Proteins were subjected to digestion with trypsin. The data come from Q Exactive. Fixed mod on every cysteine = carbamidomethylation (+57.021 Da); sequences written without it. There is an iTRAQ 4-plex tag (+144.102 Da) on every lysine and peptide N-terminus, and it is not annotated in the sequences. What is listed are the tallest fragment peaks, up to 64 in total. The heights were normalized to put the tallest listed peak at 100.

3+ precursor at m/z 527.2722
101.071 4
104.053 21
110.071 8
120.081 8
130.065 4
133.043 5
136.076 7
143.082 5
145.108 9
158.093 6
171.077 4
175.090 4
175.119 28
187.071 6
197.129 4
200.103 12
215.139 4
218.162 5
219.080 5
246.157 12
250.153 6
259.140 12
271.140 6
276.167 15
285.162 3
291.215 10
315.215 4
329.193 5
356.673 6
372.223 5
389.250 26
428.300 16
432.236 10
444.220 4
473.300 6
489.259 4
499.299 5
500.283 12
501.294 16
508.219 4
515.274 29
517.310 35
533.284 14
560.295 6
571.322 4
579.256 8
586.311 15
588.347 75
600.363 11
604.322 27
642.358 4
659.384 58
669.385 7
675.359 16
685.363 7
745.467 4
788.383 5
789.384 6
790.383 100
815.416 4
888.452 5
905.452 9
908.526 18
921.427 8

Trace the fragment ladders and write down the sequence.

Precursor: m/z 527.2722; charge: 3+; neutral mass: 1578.795 Da.

The y series is read from the C-terminus and starts from water plus a proton (19.018):
y1 175.119: +156.101 = R
y2 276.167: +101.048 = T
y3 389.250: +113.083 = L/I
y4 517.310: +128.060 = Q
y5 588.347: +71.037 = A
y6 659.384: +71.037 = A
y8 905.452: +246.068 = a gap, perhaps D + M
Spacing between the final y ion and MH+: 674.35 = a gap (residues unknown)

b series (read from the N-terminus; start 1.007, a proton):
b1 246.157: +245.150 = T with the terminal +144.10
b2 432.236: +186.079 = W
b3 533.284: +101.048 = T
b4 604.322: +71.038 = A
b5 675.359: +71.037 = A
b6 790.383: +115.024 = D
b7 921.427: +131.044 = M

Peptide match TWTAADMAAQITR; calc. mass 1578.795 Da. The mass differences alone cannot distinguish L from I.

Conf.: near certain
Peak identities: y1 175.119 | y2 276.167 | y3 389.250 | y4 517.310 | y5 588.347 | y6 659.384 | y8 905.452 | b1 246.157 | b2 432.236 | b3 533.284 | b4 604.322 | b5 675.359 | b6 790.383 | b7 921.427 | y1-NH3 158.093 | y2-NH3 259.140 | y3-NH3 372.223 | y4-H2O 499.299 | y4-NH3 500.283 | y4-H2O^2 250.153 | y5-NH3 571.322 | y6-NH3 642.358 | y8-H2O^2 444.220 | b3-H2O 515.274 | b4-H2O 586.311 | a1 218.162 | int(AA) 143.082 | int(AD) 187.071 | int(IT-H2O) 197.129 | int(AQ) 200.103 | int(IT) 215.139 | int(AAQ) 271.140 | imm(Q) 101.071 | imm(M) 104.053 | cleaved tag 145.108